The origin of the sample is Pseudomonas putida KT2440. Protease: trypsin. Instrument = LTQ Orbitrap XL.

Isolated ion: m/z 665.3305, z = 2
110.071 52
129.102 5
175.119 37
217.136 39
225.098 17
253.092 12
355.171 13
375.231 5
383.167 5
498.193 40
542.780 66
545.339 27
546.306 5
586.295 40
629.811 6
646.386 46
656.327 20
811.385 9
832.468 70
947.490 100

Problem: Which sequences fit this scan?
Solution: ASSHDWTGLSLR
Confidence: 99%

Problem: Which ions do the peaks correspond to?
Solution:
- 947.490: y8
- 832.468: y7
- 542.780: y9++
- 110.071: Imm-H
- 646.386: y6
- 586.295: y10++
- 498.193: b5
- 175.119: y1
- 545.339: y5
- 656.327: parent-H2O++
- 225.098: int(SH)
- 355.171: a4
- 253.092: int(HD)
- 629.811: y11++
- 383.167: b4
- 375.231: y3

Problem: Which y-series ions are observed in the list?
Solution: y1, y3, y5, y6, y7, y8, y9, y10 and y11.

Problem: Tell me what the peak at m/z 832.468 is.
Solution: mz=832.468; ion=y7; description=the last 7 residues (WTGLSLR), charge 1+

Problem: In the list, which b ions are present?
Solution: b4 and b5.